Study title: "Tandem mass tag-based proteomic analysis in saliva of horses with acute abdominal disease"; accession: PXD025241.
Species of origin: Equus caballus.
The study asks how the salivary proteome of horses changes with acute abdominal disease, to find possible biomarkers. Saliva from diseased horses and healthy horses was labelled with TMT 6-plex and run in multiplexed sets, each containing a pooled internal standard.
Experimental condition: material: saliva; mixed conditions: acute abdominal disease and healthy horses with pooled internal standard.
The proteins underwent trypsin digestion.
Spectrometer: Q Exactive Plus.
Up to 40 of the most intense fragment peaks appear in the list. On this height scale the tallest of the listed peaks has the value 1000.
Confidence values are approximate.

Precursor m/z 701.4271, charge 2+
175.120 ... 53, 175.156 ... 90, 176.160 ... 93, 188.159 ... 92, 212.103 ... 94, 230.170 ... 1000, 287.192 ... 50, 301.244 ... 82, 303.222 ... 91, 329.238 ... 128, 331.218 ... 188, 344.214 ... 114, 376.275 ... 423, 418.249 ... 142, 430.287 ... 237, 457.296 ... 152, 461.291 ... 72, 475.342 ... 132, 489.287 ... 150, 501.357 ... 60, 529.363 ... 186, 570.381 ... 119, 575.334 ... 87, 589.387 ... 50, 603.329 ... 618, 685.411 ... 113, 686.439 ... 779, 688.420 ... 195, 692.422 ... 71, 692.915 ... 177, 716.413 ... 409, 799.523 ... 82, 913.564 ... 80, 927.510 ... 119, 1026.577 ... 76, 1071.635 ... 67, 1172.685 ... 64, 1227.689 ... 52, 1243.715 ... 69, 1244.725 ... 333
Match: [TMT6plex]-TSANLPNVK[TMT6plex]
Confidence: almost certain
Formula: C56[13C]8H110N14[15N]2O18; Theoretical neutral mass: 1400.8393 Da; Bonds covered: 8 of 8; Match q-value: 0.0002; Peptide ends: one end was not made by the enzyme; Residues the ladder does not order: none
Explained peaks: 212.103 internal PN | 230.170 intact tag | 303.222 a1 | 331.218 b1 | 376.275 y1 | 418.249 b2 | 461.291 a3 | 475.342 y2 | 489.287 b3 | 575.334 a4 | 589.387 y3 | 603.329 b4 | 686.439 y4 | 688.420 a5 | 692.422 p-H2O^2 | 692.915 p-NH3^2 | 716.413 b5 | 799.523 y5 | 913.564 y6 | 927.510 b7 | 1026.577 b8 | 1071.635 y8